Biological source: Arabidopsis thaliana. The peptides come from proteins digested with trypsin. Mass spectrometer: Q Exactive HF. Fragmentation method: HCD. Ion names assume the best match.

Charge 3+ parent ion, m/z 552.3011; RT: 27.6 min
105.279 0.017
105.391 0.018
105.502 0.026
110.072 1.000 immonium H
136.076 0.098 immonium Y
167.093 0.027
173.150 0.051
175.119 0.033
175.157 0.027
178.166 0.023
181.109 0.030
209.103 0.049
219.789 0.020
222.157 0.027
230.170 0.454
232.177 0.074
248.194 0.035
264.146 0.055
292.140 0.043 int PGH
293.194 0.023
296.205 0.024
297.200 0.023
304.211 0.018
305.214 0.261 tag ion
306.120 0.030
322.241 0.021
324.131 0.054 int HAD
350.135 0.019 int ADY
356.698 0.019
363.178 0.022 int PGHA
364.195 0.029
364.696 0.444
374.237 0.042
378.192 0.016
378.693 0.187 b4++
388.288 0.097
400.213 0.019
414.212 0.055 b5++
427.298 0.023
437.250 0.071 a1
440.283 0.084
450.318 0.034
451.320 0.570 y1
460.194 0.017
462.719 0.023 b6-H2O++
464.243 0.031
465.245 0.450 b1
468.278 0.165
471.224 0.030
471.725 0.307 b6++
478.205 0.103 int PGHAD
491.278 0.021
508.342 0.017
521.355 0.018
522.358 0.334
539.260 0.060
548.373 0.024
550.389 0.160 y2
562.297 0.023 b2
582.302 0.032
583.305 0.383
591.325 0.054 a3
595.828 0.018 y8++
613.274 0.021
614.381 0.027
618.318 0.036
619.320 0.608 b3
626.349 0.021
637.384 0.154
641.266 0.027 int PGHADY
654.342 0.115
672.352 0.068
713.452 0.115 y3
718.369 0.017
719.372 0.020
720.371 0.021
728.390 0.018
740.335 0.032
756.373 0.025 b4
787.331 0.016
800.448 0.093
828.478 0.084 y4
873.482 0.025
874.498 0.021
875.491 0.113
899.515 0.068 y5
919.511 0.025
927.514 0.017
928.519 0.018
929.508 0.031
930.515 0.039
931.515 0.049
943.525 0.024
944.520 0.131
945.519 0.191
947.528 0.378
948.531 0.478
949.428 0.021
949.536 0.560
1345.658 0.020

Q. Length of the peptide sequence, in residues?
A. It contains 9 residues.

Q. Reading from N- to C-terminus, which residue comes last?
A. The residue is lysine (K).

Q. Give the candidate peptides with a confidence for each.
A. (tmtpro)-C(cam)PGHADYVK(tmtpro)
Match confidence: almost certain

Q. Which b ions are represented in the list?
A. b1, b2, b3, b4, b5 and b6.

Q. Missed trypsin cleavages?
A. Missed cleavages: none.